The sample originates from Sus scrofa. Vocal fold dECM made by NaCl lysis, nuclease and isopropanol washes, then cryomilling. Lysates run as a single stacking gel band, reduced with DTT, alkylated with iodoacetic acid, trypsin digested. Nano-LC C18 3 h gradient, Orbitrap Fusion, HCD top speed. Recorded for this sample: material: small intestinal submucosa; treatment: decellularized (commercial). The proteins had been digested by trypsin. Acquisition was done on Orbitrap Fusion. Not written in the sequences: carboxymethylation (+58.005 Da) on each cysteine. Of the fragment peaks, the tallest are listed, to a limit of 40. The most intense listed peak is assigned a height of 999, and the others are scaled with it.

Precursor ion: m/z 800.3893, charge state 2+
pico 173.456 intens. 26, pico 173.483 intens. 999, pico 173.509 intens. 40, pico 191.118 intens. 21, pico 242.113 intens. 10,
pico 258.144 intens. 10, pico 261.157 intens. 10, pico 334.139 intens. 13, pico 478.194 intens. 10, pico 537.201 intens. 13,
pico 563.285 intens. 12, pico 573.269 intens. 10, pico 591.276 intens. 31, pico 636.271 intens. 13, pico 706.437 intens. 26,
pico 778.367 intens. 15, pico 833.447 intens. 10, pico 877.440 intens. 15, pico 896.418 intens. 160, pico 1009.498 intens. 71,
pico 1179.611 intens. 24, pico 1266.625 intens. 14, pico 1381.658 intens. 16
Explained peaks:
- 191.118: a2
- 258.144: internal-SGI
- 261.157: y2
- 334.139: b3
- 478.194: b5
- 537.201: internal-PM(+31.99)EF
- 563.285: a6
- 573.269: b6-H2O
- 591.276: b6
- 636.271: internal-PM(+31.99)EFV
- 896.418: y7
- 1009.498: y8
- 1179.611: y10
- 1266.625: y11
- 1381.658: y12
Sequence: AFDSGIIPM(+31.99)EFVNK (85%)
PTMs: dioxidation on M9
Formula: C72H110N16O23S
Theoretical neutral mass: 1598.7650 Da
Precursor mass error: -0.6 ppm
Bond coverage: 7 of 13
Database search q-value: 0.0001